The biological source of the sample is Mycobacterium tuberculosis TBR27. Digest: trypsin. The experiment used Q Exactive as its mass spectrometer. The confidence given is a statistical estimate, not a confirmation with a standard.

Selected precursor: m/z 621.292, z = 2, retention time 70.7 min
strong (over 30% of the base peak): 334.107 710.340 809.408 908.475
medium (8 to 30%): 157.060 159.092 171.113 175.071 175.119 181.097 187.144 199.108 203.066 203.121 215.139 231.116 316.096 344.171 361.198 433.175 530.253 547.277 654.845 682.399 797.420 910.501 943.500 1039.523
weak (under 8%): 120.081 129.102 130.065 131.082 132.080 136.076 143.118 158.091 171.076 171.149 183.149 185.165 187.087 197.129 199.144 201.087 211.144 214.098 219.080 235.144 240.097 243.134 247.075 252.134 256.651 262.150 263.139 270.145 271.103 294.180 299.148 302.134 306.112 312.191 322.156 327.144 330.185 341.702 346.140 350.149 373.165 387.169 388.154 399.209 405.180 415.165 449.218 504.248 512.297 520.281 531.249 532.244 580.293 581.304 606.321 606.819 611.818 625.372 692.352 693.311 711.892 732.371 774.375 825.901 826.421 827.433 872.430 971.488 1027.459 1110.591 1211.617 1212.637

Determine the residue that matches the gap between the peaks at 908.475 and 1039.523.
Spacing 131.048 -> methionine (M), residue mass 131.040.

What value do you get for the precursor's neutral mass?
Take the m/z, subtract 1.00728, multiply what remains by 2, and you get 1240.569 Da.

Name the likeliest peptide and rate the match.
SDMVVYWWR (confident)

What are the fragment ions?
175.119 = y1+, 361.198 = y2+, 547.277 = y3+, 710.340 = y4+, 809.408 = y5+, 908.475 = y6+, 1039.523 = y7+, 203.066 = b2+, 334.107 = b3+, 433.175 = b4+, 532.244 = b5+, 158.091 = y1-NH3+, 344.171 = y2-NH3+, 530.253 = y3-NH3+, 693.311 = y4-NH3+, 316.096 = b3-H2O+, 415.165 = b4-H2O+, 175.071 = a2+, 306.112 = a3+, 405.180 = a4+, 504.248 = a5+, 171.149 = int VV-CO, 199.144 = int VV, 203.121 = int MV-CO, 219.080 = int DM-CO, 231.116 = int MV, 235.144 = int VY-CO, 247.075 = int DM, 263.139 = int VY, 322.156 = int YW-CO, 330.185 = int MVV, 346.140 = int DMV, 350.149 = int YW, 373.165 = int WW, 449.218 = int VYW, 136.076 = imm. Y, 159.092 = imm. W, 531.249 = y3-NH3+ M+1

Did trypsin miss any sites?
Zero.

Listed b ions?
b2, b3, b4 and b5.

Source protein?
Ribonuclease P protein component (rnpA, P9WGZ3), residues 27 to 35.